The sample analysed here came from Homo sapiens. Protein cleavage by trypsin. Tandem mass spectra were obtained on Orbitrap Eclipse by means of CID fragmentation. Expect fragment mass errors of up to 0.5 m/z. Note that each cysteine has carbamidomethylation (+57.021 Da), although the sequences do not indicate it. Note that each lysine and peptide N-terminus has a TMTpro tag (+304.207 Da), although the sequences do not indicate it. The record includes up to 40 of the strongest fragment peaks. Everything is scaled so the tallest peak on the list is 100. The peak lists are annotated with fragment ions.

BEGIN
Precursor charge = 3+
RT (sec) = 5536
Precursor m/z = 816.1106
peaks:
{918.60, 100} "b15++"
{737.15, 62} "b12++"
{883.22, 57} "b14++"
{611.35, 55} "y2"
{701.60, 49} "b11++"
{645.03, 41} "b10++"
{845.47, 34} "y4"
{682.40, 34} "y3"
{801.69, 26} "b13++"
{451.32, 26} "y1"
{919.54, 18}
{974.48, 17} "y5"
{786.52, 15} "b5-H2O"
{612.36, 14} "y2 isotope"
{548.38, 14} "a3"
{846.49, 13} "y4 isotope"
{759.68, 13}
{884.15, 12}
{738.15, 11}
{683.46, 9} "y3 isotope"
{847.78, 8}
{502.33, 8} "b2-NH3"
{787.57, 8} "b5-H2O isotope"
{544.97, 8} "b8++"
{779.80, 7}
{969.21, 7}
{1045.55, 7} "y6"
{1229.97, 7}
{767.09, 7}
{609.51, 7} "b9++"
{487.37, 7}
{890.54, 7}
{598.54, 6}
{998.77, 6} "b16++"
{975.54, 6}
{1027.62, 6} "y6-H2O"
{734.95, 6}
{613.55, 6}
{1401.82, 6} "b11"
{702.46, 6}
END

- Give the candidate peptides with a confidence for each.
  LTGVEGNLEALAEYACK, probability 0.99

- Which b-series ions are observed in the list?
  b8, b9, b10, b11, b12, b13, b14, b15 and b16.

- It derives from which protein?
  Alpha-catulin (CTNNAL1, Q9UBT7), residues 423 to 439.